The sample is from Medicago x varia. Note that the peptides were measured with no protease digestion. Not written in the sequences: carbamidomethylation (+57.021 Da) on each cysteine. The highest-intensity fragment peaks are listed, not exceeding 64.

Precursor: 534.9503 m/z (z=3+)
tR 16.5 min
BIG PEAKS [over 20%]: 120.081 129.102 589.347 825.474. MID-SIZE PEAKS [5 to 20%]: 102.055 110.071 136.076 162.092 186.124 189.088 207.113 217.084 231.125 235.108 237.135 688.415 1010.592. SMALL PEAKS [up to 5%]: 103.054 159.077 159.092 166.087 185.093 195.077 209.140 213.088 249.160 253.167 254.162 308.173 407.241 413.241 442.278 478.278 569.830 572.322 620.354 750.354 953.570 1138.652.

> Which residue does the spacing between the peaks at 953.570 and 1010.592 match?
The residue mass of glycine (G) is 57.021, which matches the gap of 57.022.

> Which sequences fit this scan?
FSETGAGKHVPRAVF 99%

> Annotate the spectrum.
102.055	imm(E)
110.071	imm(H)
120.081	imm(F)
159.077	internal TG
166.087	y(1)
186.124	internal GK
189.088	internal SE-CO
207.113	a(2)
209.140	internal HV-CO
217.084	internal SE
235.108	b(2)
237.135	internal HV
254.162	internal PR
413.241	y(7)²⁺
569.830	y(11)²⁺
572.322	y(5)-NH3
589.347	y(5)
620.354	y(12)²⁺
688.415	y(6)
825.474	y(7)
953.570	y(8)
1010.592	y(9)
1138.652	y(11)

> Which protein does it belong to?
Tubulin alpha chain (11415454, G7JFB0, Medicago truncatula), residues 53 to 67 (shared; other genes: 2).